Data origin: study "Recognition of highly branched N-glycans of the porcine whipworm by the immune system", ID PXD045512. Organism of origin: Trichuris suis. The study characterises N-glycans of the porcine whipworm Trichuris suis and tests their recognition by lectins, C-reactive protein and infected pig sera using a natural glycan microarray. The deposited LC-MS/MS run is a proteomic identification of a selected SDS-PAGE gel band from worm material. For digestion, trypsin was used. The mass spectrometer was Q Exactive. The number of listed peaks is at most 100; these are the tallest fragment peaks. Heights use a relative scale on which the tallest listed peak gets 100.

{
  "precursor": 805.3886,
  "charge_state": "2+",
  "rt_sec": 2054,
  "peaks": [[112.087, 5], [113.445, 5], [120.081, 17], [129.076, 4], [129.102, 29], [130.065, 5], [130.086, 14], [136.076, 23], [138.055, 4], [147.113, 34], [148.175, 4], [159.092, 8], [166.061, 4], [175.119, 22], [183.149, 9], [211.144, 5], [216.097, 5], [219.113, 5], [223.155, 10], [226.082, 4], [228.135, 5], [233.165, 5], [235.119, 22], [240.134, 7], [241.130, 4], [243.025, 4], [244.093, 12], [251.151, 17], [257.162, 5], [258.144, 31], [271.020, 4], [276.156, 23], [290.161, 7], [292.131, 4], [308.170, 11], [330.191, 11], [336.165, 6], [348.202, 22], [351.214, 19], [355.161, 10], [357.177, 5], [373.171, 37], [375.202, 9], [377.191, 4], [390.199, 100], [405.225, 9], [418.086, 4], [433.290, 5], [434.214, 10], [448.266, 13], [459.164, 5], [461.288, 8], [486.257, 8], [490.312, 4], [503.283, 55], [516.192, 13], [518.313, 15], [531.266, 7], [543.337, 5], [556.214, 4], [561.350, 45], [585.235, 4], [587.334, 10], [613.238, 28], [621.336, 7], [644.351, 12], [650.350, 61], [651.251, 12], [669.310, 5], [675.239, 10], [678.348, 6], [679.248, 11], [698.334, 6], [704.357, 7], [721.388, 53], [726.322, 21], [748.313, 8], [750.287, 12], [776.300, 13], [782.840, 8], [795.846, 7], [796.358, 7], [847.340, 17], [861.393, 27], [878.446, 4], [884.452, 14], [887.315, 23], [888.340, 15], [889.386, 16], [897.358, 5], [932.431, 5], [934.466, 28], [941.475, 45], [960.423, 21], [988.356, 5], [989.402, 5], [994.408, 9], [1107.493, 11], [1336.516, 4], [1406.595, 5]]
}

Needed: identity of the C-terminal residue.
The residue is lysine (K).

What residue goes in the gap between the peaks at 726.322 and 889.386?
The spacing of 163.064 matches tyrosine (Y), whose residue mass is 163.063.

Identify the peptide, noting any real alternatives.
LPHLGC[+47.9847]GYAFINEK [90%]

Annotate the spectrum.
y3 = 390.199; y5 = 650.350; y4 = 503.283; y6 = 721.388; y8 = 941.475; y3-NH3 = 373.171; y1 = 147.113; y2-H2O = 258.144; y1-H2O = 129.102; internal-PHLGC[+47.9847]G = 613.238; a8 = 861.393; imm Y = 136.076; y2 = 276.156; b3 = 348.202; internal-PH = 235.119; b7 = 726.322; b9 = 960.423; imm F = 120.081; internal-HL = 251.151; b8 = 889.386; b5 = 518.313; y7 = 884.452; y1-NH3 = 130.086; internal-NE = 244.093; b10 = 1107.493; b3-H2O = 330.191; internal-HLG = 308.170; internal-HL-CO = 223.155; y7-NH3++ = 434.214; a2 = 183.149; internal-PHLG = 405.225; internal-FIN = 375.202; y4-NH3 = 486.257; b4 = 461.288; y6-NH3 = 704.357; a7 = 698.334; b6 = 669.310; internal-INE = 357.177; internal-AF = 219.113; a4 = 433.290; internal-HLGC[+47.9847] = 459.164; b2 = 211.144; internal-IN = 228.135; internal-NE-CO = 216.097; a9 = 932.431; internal-NE-H2O = 226.082; a5 = 490.312; internal-GYA = 292.131